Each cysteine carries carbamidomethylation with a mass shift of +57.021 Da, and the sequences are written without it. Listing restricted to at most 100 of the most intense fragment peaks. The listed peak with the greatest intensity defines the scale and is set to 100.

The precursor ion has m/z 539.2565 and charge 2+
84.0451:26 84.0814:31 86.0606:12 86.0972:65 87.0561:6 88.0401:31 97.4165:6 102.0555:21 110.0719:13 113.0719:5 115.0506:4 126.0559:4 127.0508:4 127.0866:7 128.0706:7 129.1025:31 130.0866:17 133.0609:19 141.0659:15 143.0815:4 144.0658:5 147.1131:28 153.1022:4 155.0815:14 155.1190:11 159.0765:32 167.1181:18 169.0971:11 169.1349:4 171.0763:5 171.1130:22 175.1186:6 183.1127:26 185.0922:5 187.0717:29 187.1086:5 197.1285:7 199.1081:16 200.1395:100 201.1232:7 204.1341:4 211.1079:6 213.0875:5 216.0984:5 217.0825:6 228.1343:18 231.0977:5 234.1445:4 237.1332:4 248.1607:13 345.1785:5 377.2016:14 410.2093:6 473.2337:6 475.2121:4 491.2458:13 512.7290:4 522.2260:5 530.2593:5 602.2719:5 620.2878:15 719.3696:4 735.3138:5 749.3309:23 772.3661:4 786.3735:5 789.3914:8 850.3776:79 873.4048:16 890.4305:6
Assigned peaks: 147.11 is y(1); 377.20 is y(3); 491.25 is y(4); 620.29 is y(5); 749.33 is y(6); 850.38 is y(7); 228.13 is b(2); 129.10 is y(1)-H2O; 130.09 is y(1)-NH3; 473.23 is y(4)-H2O; 602.27 is y(5)-H2O; 211.11 is b(2)-NH3; 87.06 is a(1); 200.14 is a(2); 213.09 is internal TE-H2O; 216.10 is internal NT; 231.10 is internal TE; 84.05 is imm. E-H2O; 84.08 is imm. K-NH3; 86.10 is imm. L/I; 102.06 is imm. E
Likeliest peptide: NLTEENTEK, probability 0.99
Elemental formula: C43H72N12O20
Explained intensity: 53%
Backbone bonds with an ion: 6 of 8
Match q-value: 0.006
Species: Mus musculus
Neutral mass: 1076.498 Da

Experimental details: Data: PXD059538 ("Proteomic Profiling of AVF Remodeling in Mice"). Sample from Mus musculus. Experimental condition: material: inferior vena cava tissue; time: postoperative day 7. Protease for the digest: trypsin. The experiment used Q Exactive HF as its mass spectrometer.